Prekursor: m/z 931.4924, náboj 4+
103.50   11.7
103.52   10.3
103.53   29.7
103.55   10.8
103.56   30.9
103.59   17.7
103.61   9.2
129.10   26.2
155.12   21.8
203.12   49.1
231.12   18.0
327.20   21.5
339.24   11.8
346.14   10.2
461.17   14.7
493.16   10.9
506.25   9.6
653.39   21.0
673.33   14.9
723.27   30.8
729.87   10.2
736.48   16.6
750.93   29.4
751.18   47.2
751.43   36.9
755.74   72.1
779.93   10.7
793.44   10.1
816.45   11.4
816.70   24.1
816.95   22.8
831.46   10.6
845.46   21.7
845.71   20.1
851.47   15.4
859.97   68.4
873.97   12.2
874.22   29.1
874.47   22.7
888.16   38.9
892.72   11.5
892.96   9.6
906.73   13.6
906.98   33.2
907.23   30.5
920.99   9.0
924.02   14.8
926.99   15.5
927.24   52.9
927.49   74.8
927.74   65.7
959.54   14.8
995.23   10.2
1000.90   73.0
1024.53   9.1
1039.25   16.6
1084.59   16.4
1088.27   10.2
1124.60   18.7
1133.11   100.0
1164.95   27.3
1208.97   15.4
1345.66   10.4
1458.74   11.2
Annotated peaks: 653.39 y5, 327.20 y5^2+, 506.25 y8^2+, 859.97 y14^2+, 924.02 y15^2+, 959.54 y16^2+, 1084.59 y18^2+, 1133.11 y19^2+, 755.74 y19^3+, 793.44 y20^3+, 831.46 y21^3+, 888.16 y23^3+, 1000.90 y26^3+, 1039.25 y27^3+, 1088.27 y28^3+, 1164.95 y30^3+, 873.97 y30^4+, 906.73 y31^4+, 231.12 b2, 346.14 b3, 461.17 b4, 723.27 b6, 1345.66 b12, 673.33 b12^2+, 1458.74 b13, 729.87 b13^2+, 851.47 y14-NH3^2+, 1124.60 y19-NH3^2+, 203.12 a2, 926.99 precursor-H2O^4+, 927.24 precursor-NH3^4+, 339.24 internal PLK, 493.16 internal DDFD, 874.22 y30^4+ isotope, 874.47 y30^4+ 2nd isotope, 906.98 y31^4+ isotope, 907.23 y31^4+ 2nd isotope, 927.49 precursor-NH3^4+ isotope, 927.74 precursor-NH3^4+ 2nd isotope
Sequence: VMDDFDPLKGLNLPSYAKPIVLREENDRPQPR
Estimated confidence: fairly confident, 90%
PTMs: none; Formula: C165H264N46O50S; Error: +4.2 ppm; Matched intensity: 70%; Cleavages seen: 16 of 31; Species: Methanococcus maripaludis; Order not fixed by the main ion series: P7-K9, G10-L11, S15-Y16, P19-E24, E25-D27, R28-R32

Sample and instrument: The study's record names Nitratidesulfovibrio vulgaris str. Hildenborough and Methanococcus maripaludis S2. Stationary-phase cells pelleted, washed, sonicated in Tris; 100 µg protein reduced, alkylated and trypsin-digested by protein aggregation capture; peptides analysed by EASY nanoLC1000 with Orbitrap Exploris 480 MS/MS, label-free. Recorded for this sample: treatment: monoculture; material: whole cells; medium: CCMA medium, anaerobic, 37 °C; time: stationary phase. enzyme=trypsin. MS instrument: Orbitrap Exploris 480 | fragmentation: HCD.